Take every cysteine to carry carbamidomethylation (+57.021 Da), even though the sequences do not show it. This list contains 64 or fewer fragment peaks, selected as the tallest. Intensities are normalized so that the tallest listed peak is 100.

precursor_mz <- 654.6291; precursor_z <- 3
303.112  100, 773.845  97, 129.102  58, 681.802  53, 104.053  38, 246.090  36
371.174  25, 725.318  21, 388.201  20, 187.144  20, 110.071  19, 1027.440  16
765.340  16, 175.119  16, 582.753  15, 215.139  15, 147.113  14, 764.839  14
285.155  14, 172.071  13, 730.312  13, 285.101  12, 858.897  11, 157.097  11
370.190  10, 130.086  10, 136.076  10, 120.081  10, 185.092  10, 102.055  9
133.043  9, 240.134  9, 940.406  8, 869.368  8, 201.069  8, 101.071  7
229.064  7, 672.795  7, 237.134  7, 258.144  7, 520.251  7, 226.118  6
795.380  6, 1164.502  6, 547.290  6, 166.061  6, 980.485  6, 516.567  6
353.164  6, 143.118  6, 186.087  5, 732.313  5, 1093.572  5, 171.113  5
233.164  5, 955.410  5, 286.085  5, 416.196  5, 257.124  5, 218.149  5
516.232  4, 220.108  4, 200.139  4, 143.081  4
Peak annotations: 175.119 is y1 | 732.313 is y5 | 869.368 is y6 | 940.406 is y7 | 1027.440 is y8 | 1164.502 is y9 | 582.753 is y9^2 | 681.802 is y11^2 | 725.318 is y12^2 | 773.845 is y13^2 | 858.897 is y15^2 | 246.090 is b2 | 303.112 is b3 | 416.196 is b4 | 672.795 is y11-H2O^2 | 764.839 is y13-H2O^2 | 229.064 is b2-NH3 | 285.101 is b3-H2O | 286.085 is b3-NH3 | 730.312 is b14-H2O^2 | 388.201 is a4 | 143.118 is int(GL-CO) | 157.097 is int(PS-CO) | 171.113 is int(GL) | 172.071 is int(NG) | 185.092 is int(PS) | 285.155 is int(NGL) | 520.251 is int(PSPTH) | 104.053 is Imm-M | 110.071 is Imm-H | 120.081 is Imm-F | 133.043 is Imm-C(cam) | 136.076 is Imm-Y | 765.340 is y13-H2O^2 iso1
Putative peptide: MNGLPSPTHSAHCSFYR (confidence 99%)
Modifications: only the fixed ones
Molecular formula: C84H124N26O25S2
Monoisotopic mass: 1960.8672 Da
Mass error: -0.9 ppm
Share of listed intensity explained: 69%
Bonds covered: 11 of 16

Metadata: The sample was prepared from Homo sapiens. The sample was digested using trypsin. Fragmentation was done with HCD.